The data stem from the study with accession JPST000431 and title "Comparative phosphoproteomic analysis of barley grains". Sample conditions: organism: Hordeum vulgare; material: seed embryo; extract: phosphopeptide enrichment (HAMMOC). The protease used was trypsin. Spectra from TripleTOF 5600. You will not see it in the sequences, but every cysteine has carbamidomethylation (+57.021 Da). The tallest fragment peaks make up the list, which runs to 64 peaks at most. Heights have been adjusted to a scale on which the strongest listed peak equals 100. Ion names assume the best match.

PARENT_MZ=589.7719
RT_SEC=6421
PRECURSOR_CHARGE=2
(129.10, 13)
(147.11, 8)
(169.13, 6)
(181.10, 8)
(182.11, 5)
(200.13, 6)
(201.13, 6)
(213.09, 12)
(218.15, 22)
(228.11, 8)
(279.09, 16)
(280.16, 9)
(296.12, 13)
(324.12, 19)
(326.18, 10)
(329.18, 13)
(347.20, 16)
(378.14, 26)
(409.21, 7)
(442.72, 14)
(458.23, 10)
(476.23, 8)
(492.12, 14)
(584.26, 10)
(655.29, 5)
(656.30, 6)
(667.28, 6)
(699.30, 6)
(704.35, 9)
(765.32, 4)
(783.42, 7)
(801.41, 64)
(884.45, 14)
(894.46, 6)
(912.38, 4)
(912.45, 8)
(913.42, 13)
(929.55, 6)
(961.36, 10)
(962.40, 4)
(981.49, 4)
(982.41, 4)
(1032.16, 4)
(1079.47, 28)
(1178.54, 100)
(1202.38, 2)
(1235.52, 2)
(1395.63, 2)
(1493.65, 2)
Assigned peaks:
1178.54 p
801.41 y7
1079.47 y9
378.14 b3
218.15 y2
884.45 y8-H3PO4
442.72 y8-H3PO4(2+)
129.10 y1-H2O
329.18 y3-H2O
584.26 int(PDLEE)
458.23 y4-H2O
280.16 b3-H3PO4
704.35 y6
169.13 a2
201.13 y2-NH3
655.29 int(PDLEEA)
981.49 y9-H3PO4
982.41 y8
What it could be:
  VPT[Phospho]PDLEEAK (prob. 0.99)
Modified residues: phosphorylation on T3
Chemical formula: C48H80N11O21P
Calculated mass: 1177.5268 Da
Backbone bonds with an ion: 5 of 9
Order taken from the database: D5-E8, A9-K10